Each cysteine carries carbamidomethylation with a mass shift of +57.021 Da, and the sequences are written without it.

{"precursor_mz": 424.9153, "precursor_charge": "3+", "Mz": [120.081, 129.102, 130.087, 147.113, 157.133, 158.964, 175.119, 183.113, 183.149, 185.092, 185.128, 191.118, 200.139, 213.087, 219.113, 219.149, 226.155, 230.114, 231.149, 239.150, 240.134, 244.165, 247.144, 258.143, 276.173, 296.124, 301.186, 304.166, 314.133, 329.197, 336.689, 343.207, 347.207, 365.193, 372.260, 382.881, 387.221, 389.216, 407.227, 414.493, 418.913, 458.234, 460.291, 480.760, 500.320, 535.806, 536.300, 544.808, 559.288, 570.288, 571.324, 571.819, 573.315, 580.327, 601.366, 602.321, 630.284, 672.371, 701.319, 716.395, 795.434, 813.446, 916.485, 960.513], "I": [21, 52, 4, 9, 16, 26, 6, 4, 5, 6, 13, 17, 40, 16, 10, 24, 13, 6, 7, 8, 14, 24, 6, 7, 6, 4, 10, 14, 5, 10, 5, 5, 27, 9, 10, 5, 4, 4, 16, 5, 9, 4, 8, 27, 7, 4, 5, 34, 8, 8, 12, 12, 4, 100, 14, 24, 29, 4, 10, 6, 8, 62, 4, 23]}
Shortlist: {"IAKFPDTQKPK": 0.99}
PTMs: none
Chemical formula: C59H97N15O16
Precursor error: +0.2 ppm
Matched intensity: 70%
Cleavages seen: 10 of 10
Source protein: Nucleolin (MGAL_10B047439, A0A8B6EPX2)
Protein positions: 451-461
Measured neutral mass: 1271.724 Da
Residues whose order the peaks leave open: none
Annotated peaks: 147.113 = y1; 244.165 = y2; 372.260 = y3; 500.320 = y4; 601.366 = y5; 301.186 = y5²⁺; 716.395 = y6; 813.446 = y7; 407.227 = y7²⁺; 960.513 = y8; 480.760 = y8²⁺; 544.808 = y9²⁺; 580.327 = y10²⁺; 387.221 = y10³⁺; 185.128 = b2; 460.291 = b4; 672.371 = b6; 336.689 = b6²⁺; 129.102 = y1-H2O; 130.087 = y1-NH3; 226.155 = y2-H2O; 795.434 = y7-H2O; 535.806 = y9-H2O²⁺; 536.300 = y9-NH3²⁺; 571.324 = y10-H2O²⁺; 571.819 = y10-NH3²⁺; 157.133 = a2; 418.913 = prec-H2O³⁺; 185.092 = int(PD-CO); 200.139 = int(AK); 213.087 = int(PD); 230.114 = int(TQ); 296.124 = int(PDT-H2O); 314.133 = int(PDT); 347.207 = int(AKF); 570.288 = int(PDTQK); 120.081 = immonium F

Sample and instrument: Origin (species): Mytilus galloprovincialis. Sample details: material: digestive gland. Protease for the digest: trypsin. Spectra from LTQ Orbitrap Velos.